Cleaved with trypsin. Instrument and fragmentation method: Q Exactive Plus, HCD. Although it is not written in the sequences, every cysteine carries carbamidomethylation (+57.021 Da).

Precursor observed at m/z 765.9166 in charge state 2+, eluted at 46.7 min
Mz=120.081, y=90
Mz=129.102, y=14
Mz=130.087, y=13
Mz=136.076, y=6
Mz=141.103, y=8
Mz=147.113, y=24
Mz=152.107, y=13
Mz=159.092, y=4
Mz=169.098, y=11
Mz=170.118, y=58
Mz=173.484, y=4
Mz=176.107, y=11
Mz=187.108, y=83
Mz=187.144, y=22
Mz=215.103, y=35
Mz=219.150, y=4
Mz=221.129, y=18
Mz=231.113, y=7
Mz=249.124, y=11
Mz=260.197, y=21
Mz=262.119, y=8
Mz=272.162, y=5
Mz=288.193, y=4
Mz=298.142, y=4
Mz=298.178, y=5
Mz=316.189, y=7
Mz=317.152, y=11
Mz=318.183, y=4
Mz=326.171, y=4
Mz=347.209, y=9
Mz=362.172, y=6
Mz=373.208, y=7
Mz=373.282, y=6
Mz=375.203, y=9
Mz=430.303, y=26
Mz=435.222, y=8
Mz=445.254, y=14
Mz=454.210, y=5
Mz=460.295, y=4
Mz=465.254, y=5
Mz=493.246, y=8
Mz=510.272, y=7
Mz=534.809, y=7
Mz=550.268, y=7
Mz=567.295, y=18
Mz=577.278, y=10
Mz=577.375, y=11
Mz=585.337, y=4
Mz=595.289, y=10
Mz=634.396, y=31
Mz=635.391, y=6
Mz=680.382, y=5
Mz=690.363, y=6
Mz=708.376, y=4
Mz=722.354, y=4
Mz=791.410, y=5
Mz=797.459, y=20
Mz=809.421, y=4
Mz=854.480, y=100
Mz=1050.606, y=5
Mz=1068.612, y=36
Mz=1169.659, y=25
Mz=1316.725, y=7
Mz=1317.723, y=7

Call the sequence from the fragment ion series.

The precursor, m/z 765.9166 with charge state 2+, has neutral mass 1529.819 Da.

Stepping through the y ions from the C-terminus, beginning from water plus a proton (19.018):
y1 147.113: +128.095 = K
y2 260.197: +113.084 = L/I
y3 373.282: +113.085 = L/I
y4 430.303: +57.021 = G
y5 577.375: +147.072 = F
y6 634.396: +57.021 = G
y7 797.459: +163.063 = Y
y8 854.480: +57.021 = G
y 1068.612: +214.132 = a gap, perhaps L/I + T
y 1169.659: +101.047 = T
y 1316.725: +147.066 = F
Interval from the last y ion to the full peptide (MH+): 214.10 = a gap, perhaps D + V

The b ions, taken from the N-terminus, build up from a proton (1.007):
b2 215.103: +214.096 = a gap, perhaps D + V
b3 362.172: +147.069 = F

Sequence with mass gaps: (214.096 Da)FT(214.132 Da)GYGFGLLK. Mass does not tell L from I, so L stands for either.

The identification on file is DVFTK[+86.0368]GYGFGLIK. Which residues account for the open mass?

Gap 214.096 -> DV (214.095)
Gap 214.132 -> K[+86.0368] (214.132)
Total: 1529.813 Da calculated, 1529.819 Da from the precursor.

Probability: 0.90
Marked peaks:
ion	m/z
y1	147.113
y2	260.197
y3	373.282
y4	430.303
y5	577.375
y6	634.396
y7	797.459
y8	854.480
y9	1068.612
y9²⁺	534.809
y10	1169.659
y10²⁺	585.337
y11	1316.725
b2	215.103
b3	362.172
y1-H2O	129.102
y1-NH3	130.087
a2	187.108
internal-FT-CO	221.129
internal-FT-H2O	231.113
internal-FT	249.124
internal-GFG	262.119
internal-K[+86.0368]G	272.162
internal-TK[+86.0368]-CO	288.193
internal-TK[+86.0368]-H2O	298.178
internal-TK[+86.0368]	316.189
internal-FGL	318.183
internal-TK[+86.0368]G	373.208
internal-GFGL	375.203
internal-K[+86.0368]GY	435.222
imm(F)	120.081
imm(Y)	136.076
y11+i	1317.723